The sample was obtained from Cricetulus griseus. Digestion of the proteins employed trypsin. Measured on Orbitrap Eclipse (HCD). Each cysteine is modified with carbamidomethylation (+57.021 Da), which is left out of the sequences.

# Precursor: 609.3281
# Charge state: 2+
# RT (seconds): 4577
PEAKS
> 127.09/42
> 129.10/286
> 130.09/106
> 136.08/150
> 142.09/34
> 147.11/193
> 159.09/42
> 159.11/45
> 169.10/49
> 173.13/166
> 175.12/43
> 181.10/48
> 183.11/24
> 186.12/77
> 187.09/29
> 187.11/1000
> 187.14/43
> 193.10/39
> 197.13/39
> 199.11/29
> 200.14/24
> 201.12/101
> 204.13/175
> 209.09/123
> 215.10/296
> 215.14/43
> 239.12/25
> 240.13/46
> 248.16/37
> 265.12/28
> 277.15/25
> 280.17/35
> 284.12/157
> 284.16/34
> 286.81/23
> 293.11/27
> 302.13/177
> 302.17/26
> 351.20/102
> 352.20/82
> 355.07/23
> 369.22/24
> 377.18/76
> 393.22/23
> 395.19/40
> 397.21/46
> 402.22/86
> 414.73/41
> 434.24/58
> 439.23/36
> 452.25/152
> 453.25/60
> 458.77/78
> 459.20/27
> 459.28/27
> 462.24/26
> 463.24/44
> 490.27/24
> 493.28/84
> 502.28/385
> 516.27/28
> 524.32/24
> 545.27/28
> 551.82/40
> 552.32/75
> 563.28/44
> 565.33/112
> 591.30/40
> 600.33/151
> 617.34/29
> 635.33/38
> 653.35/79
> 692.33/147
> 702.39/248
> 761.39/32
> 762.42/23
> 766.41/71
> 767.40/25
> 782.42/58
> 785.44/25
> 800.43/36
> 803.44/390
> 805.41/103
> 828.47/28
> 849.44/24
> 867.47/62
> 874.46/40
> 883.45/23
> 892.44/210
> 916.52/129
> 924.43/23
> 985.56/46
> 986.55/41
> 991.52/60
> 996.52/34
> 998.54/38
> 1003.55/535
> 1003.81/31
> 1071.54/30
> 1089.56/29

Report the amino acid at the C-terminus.
Lysine, K.

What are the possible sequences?
1) DVSLTHLTFGK (prob. 99%)

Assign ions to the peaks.
m/z 129.10: y1-H2O
m/z 130.09: y1-NH3
m/z 147.11: y1
m/z 173.13: internal SL-CO
m/z 183.11: internal SL-H2O
m/z 186.12: y2-H2O
m/z 187.11: a2
m/z 197.13: internal LT-H2O
m/z 201.12: internal SL
m/z 204.13: y2
m/z 215.10: b2
m/z 215.14: internal LT
m/z 239.12: internal TH
m/z 284.12: b3-H2O
m/z 284.16: internal SLT-H2O
m/z 302.13: b3
m/z 302.17: internal SLT
m/z 351.20: y3
m/z 352.20: internal LTH
m/z 393.22: y7-H2O^2
m/z 397.21: b4-H2O
m/z 402.22: y7^2
m/z 434.24: y4-H2O
m/z 439.23: internal SLTH
m/z 452.25: y4
m/z 453.25: internal THLT
m/z 458.77: y8^2
m/z 493.28: y9-H2O^2
m/z 502.28: y9^2
m/z 516.27: b5
m/z 551.82: y10^2
m/z 565.33: y5
m/z 600.33: parent-H2O^2
m/z 702.39: y6
m/z 766.41: b7
m/z 785.44: y7-H2O
m/z 803.44: y7
m/z 849.44: b8-H2O
m/z 867.47: b8
m/z 916.52: y8
m/z 985.56: y9-H2O
m/z 996.52: b9-H2O
m/z 1003.55: y9
m/z 1071.54: b10

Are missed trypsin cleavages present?
The peptide contains none.

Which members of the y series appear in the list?
y1, y2, y3, y4, y5, y6, y7, y8, y9 and y10.

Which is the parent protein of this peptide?
Prohibitin (Phb, G3HJP6), residues 167 to 177.